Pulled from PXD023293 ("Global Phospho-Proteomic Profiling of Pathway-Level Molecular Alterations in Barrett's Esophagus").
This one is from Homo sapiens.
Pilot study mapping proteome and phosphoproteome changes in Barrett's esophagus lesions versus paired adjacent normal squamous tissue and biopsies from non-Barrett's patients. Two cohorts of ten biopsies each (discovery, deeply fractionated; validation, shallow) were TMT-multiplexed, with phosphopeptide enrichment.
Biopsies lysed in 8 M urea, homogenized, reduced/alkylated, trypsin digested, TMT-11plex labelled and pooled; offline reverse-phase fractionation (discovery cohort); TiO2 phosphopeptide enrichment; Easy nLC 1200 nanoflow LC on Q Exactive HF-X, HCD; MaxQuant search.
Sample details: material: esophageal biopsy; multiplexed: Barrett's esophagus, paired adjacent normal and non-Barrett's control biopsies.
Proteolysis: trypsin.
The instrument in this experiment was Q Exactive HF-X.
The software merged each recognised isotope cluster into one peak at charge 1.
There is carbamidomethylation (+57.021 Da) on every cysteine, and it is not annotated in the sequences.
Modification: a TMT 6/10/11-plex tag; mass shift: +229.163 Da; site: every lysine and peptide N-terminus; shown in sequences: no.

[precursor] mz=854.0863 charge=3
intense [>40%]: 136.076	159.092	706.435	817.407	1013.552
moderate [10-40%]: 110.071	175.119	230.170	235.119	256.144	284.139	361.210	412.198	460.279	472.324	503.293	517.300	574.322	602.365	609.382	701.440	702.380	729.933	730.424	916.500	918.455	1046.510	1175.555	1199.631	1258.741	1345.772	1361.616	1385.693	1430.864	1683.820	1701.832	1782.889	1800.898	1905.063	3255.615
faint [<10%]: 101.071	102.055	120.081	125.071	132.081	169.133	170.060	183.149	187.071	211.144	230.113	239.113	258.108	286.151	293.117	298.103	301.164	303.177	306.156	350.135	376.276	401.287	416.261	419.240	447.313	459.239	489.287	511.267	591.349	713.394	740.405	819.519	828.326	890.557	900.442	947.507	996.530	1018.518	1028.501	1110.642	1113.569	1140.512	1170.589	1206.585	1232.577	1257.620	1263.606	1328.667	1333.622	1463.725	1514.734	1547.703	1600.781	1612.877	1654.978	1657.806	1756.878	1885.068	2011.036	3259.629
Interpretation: MVGGQDTQEGEWPWQVSIQR
ID confidence: 99%
Runners-up: none found
Explained intensity: 57%
Species: Homo sapiens
Observed mass: 2559.237 Da
Residues whose order the peaks leave open: none
Annotation: 101.071 (immonium Q), 102.055 (immonium E), 159.092 (immonium W), 175.119 (y1), 187.071 (int(EG)), 230.113 (int(TQ)), 230.170 (intact tag), 256.144 (int(WP-CO)), 258.108 (int(QE)), 284.139 (int(WP)), 286.151 (y2-NH3), 303.177 (y2), 361.210 (b1), 412.198 (int(PWQ)), 416.261 (y3), 460.279 (b2), 503.293 (y4), 511.267 (int(PWQV)), 517.300 (b3), 574.322 (b4), 602.365 (y5), 702.380 (b5), 713.394 (y6-NH3), 730.424 (y6), 817.407 (b6), 900.442 (b7-H2O), 916.500 (y7), 918.455 (b7), 996.530 (y8-NH3), 1013.552 (y8), 1018.518 (a8), 1028.501 (b8-H2O), 1046.510 (b8), 1175.555 (b9), 1199.631 (y9), 1232.577 (b10), 1328.667 (y10), 1333.622 (a11), 1361.616 (b11), 1385.693 (y11), 1514.734 (y12), 1547.703 (b12)